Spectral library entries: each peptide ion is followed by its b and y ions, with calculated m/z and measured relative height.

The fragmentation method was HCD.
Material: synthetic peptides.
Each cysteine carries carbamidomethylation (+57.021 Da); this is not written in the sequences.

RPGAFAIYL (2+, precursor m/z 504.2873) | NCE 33
132.102 <17%> = y1
254.161 <1%> = b2
295.165 <37%> = y2
300.666 <5%> = b6++
357.208 <2%> = b7++
382.220 <1%> = b4
438.740 <1%> = b8++
529.288 <6%> = b5
600.325 <47%> = b6
713.409 <100%> = b7
876.473 <25%> = b8

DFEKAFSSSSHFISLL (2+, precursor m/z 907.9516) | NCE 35
263.103 <100%> = b2
392.145 <25%> = b3
591.277 <53%> = b5
612.270 <52%> = b11++
685.804 <23%> = b12++
738.346 <16%> = b6
1086.474 <31%> = b10
1224.626 <17%> = y11
1295.663 <11%> = y12

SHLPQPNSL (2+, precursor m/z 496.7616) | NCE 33
110.071 <1%> = immonium H
132.102 <12%> = y1
219.134 <21%> = y2
225.098 <60%> = b2
282.150 <3%> = b5++
330.677 <1%> = b6++
333.177 <3%> = y3
338.182 <100%> = b3
387.698 <2%> = b7++
430.230 <22%> = y4
435.235 <3%> = b4
563.294 <50%> = b5
660.346 <2%> = b6
768.425 <1%> = y7
774.389 <7%> = b7
861.421 <3%> = b8

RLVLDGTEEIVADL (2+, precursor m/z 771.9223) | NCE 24
132.102 <12%> = y1
247.129 <36%> = y2
270.192 <1%> = b2
318.166 <23%> = y3
369.261 <6%> = b3
417.234 <20%> = y4
442.745 <3%> = b8++
482.345 <6%> = b4
507.267 <53%> = b9++
530.318 <3%> = y5
563.809 <100%> = b10++
597.372 <8%> = b5
613.343 <77%> = b11++
648.862 <20%> = b12++
654.393 <1%> = b6
659.361 <2%> = y6
706.375 <16%> = b13++
755.441 <6%> = b7
788.404 <1%> = y7
884.484 <11%> = b8
1013.526 <63%> = b9
1126.610 <83%> = b10
1174.584 <1%> = y11
1225.679 <46%> = b11
1296.716 <17%> = b12
1411.743 <7%> = b13

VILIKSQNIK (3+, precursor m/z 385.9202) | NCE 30
147.113 <24%> = y1
213.160 <15%> = b2
260.197 <7%> = y2
359.216 <23%> = y6++
374.240 <6%> = y3
415.758 <19%> = y7++
472.300 <25%> = y8++
502.298 <9%> = y4
528.842 <11%> = y9++
589.330 <67%> = y5
717.425 <100%> = y6
830.509 <30%> = y7
943.594 <2%> = y8

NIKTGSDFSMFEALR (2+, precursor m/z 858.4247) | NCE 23
175.119 <8%> = y1
228.134 <23%> = b2
356.229 <12%> = b3
359.240 <6%> = y3
457.277 <16%> = b4
488.283 <3%> = y4
514.298 <4%> = b5
601.330 <2%> = b6
635.351 <3%> = y5
716.357 <13%> = b7
744.861 <100%> = y13++
801.403 <7%> = y14++
853.424 <11%> = y7
863.426 <3%> = b8
1000.492 <18%> = y8
1115.519 <8%> = y9
1202.551 <9%> = y10
1259.573 <33%> = y11
1360.620 <59%> = y12
1488.715 <13%> = y13

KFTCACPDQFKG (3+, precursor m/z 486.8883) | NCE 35
204.134 <30%> = y2
240.134 <3%> = y4++
269.128 <12%> = b4++
276.171 <33%> = b2
304.647 <6%> = b5++
346.174 <43%> = y6++
351.203 <23%> = y3
377.218 <14%> = b3
426.189 <4%> = y7++
479.261 <23%> = y4
537.249 <54%> = b4
594.288 <23%> = y5
608.286 <55%> = b5
691.341 <100%> = y6
768.317 <9%> = b6
851.372 <5%> = y7

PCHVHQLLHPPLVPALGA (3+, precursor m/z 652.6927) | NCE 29
147.076 <35%> = y2
258.091 <2%> = b2
260.160 <11%> = y3
331.198 <1%> = y4
395.150 <5%> = b3
428.250 <10%> = y5
494.218 <7%> = b4
561.785 <6%> = b9++
610.311 <7%> = b10++
631.277 <3%> = b5
658.838 <2%> = b11++
715.380 <26%> = b12++
759.336 <4%> = b6
764.914 <100%> = b13++
813.440 <6%> = b14++
848.959 <77%> = b15++
872.420 <3%> = b7
905.501 <10%> = b16++
934.012 <2%> = b17++
985.504 <8%> = b8
1122.562 <30%> = b9
1528.821 <2%> = b13

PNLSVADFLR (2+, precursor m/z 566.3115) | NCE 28
175.119 <13%> = y1
212.103 <100%> = b2
288.203 <3%> = y2
325.187 <44%> = b3
412.219 <15%> = b4
435.271 <20%> = y3
511.287 <8%> = b5
550.298 <17%> = y4
582.325 <5%> = b6
621.336 <69%> = y5
697.352 <5%> = b7
720.404 <50%> = y6
807.436 <99%> = y7
920.520 <67%> = y8
1034.563 <38%> = y9

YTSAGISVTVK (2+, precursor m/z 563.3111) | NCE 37
147.113 <37%> = y1
246.181 <21%> = y2
265.118 <37%> = b2
347.229 <72%> = y3
446.297 <20%> = y4
533.329 <55%> = y5
646.413 <19%> = y6
703.435 <66%> = y7
774.472 <35%> = y8
861.504 <100%> = y9
962.552 <32%> = y10

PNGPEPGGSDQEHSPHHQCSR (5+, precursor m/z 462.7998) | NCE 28
212.103 <9%> = b2
269.124 <35%> = b3
344.153 <13%> = y5++
366.177 <24%> = b4
382.505 <4%> = y9+++
412.683 <7%> = y6++
422.182 <3%> = y3
461.209 <12%> = y7++
468.206 <4%> = y11+++
495.220 <40%> = b5
504.725 <10%> = y8++
506.548 <5%> = y12+++
535.559 <10%> = y13+++
550.240 <10%> = y4
554.566 <34%> = y14+++
573.255 <14%> = y9++
573.573 <100%> = y15+++
605.924 <97%> = y16+++
637.776 <4%> = y10++
687.299 <7%> = y5
701.805 <5%> = y11++
759.319 <6%> = y12++
802.835 <3%> = y13++
831.345 <6%> = y14++
859.856 <14%> = y15++
921.411 <3%> = y7

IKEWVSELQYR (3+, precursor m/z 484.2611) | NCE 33
169.595 <1%> = y2++
175.119 <24%> = y1
233.624 <1%> = y3++
242.186 <9%> = b2
279.158 <2%> = b4++
290.166 <7%> = y4++
328.692 <2%> = b5++
338.182 <46%> = y2
371.229 <8%> = b3
372.208 <2%> = b6++
398.203 <1%> = y6++
436.729 <1%> = b7++
466.241 <99%> = y3
557.301 <13%> = b9++
557.308 <13%> = b4
579.325 <100%> = y4
656.377 <8%> = b5
669.346 <8%> = y10++
708.367 <49%> = y5
743.409 <5%> = b6
795.400 <85%> = y6
872.451 <14%> = b7
894.468 <7%> = y7
985.535 <2%> = b8
1080.547 <5%> = y8
1209.590 <2%> = y9

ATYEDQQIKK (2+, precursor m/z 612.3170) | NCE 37
147.113 <35%> = y1
173.092 <42%> = b2
275.208 <55%> = y2
336.155 <3%> = b3
380.222 <3%> = y6++
388.292 <26%> = y3
444.743 <7%> = y7++
465.198 <4%> = b4
516.350 <15%> = y4
526.275 <33%> = y8++
576.798 <10%> = y9++
580.225 <4%> = b5
644.409 <35%> = y5
708.284 <2%> = b6
759.436 <81%> = y6
836.342 <3%> = b7
888.479 <100%> = y7
1051.542 <63%> = y8
1152.589 <5%> = y9

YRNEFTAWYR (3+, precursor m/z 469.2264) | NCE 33
175.119 <35%> = y1
217.611 <1%> = b3++
262.634 <2%> = y3++
282.132 <8%> = b4++
298.153 <1%> = y4++
320.172 <9%> = b2
338.182 <49%> = y2
355.666 <1%> = b5++
406.190 <6%> = b6++
434.215 <19%> = b3
441.709 <1%> = b7++
524.262 <100%> = y3
563.257 <100%> = b4
595.299 <92%> = y4
621.804 <1%> = y9++
696.346 <58%> = y5
710.326 <32%> = b5
811.373 <10%> = b6
843.415 <3%> = y6
882.410 <6%> = b7